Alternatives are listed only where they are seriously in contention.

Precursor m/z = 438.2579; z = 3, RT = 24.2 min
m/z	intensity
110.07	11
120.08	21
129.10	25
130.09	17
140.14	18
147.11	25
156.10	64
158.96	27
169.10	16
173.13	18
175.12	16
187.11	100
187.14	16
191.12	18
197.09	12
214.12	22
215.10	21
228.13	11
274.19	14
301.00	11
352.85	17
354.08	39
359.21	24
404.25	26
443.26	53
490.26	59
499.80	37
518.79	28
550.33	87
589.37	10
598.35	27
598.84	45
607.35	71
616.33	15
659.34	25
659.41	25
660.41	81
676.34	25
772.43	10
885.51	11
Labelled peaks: {"y1 +K": 147.11, "y3 +GK[Lactyl]": 404.25, "y5 +PD": 616.33, "y6 +R": 772.43, "y7 +I": 885.51, "y7++": 443.26, "y8++ +L": 499.80, "y9++ +T": 550.33, "y10++ +N": 607.35, "b2 +VN": 214.12, "y1-H2O": 129.10, "y1-NH3": 130.09, "y10-H2O++": 598.35, "y10-NH3++": 598.84, "b2-NH3": 197.09}
Candidates: {"VNTLIRPDGK[Lactyl]K": "85%"}
Formula: C57H101N17O18; Calculated monoisotopic mass: 1311.7510 Da; Precursor mass error: +0.6 ppm; Share of listed intensity explained: 40%; Bonds covered: 8 of 10; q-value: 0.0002; Observed mass: 1311.752 Da

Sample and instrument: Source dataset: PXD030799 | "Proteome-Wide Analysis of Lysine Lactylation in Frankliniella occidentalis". The sample was taken from Frankliniella sp. BIOUG14947-G11. Experimental condition: material: whole insect; extract: anti-lactyllysine immunoaffinity enrichment. Peptides were produced with trypsin as the protease. Note that the data were acquired on Q Exactive HF with HCD fragmentation.